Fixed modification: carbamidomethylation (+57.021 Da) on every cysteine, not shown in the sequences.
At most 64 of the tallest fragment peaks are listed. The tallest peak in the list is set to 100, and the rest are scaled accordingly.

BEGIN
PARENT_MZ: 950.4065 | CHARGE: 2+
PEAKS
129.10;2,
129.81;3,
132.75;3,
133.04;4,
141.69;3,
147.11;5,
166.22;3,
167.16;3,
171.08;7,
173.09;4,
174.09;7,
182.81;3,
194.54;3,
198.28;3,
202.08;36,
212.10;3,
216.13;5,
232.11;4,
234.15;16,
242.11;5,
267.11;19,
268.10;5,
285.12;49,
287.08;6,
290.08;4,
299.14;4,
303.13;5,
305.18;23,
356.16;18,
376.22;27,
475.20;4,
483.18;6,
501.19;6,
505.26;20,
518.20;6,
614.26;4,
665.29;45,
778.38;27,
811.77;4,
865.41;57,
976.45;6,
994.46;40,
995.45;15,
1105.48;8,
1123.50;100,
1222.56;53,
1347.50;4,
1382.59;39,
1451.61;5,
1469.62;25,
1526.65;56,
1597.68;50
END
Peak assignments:
mz,ion
147.11,y1
234.15,y2
305.18,y3
376.22,y4
505.26,y5
665.29,y6
778.38,y7
865.41,y8
994.46,y9
1123.50,y10
1222.56,y11
1382.59,y12
1469.62,y13
1526.65,y14
1597.68,y15
202.08,b2
303.13,b3
129.10,y1-H2O
216.13,y2-H2O
976.45,y9-H2O
1105.48,y10-H2O
1451.61,y13-H2O
285.12,b3-H2O
356.16,b4-H2O
501.19,b6-NH3
174.09,a2
173.09,int(TA)
290.08,int(CE)
133.04,imm(C(cam))
ID: NSTAGSCVEESLCEAASK - 0.99
Modified residues: only the fixed ones
Molecular formula: C73H122N22O33S2
Monoisotopic mass: 1898.7986 Da
Precursor error: -0.1 ppm
Share of listed intensity explained: 86%
Bond coverage: 16 of 17
Protein match: Enhancer of mRNA-decapping protein 4 isoform X1 (LOC113501101, A0A7E5WB31)
Position in protein: 790-807
Stretches of unproven order: N1-S2

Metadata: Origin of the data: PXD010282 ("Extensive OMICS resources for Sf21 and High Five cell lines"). Species in the dataset: Spodoptera frugiperda and Trichoplusia ni. The sample: strain: High Five; material: cells; extract: tryptic peptides, high pH reversed-phase prefractionated; method: MaxQuant Andromeda peak list, HCD FTMS. Digestion of the proteins employed trypsin. Peaks come from MaxQuant's processed lists, in which most multiply charged fragments are given as 1+.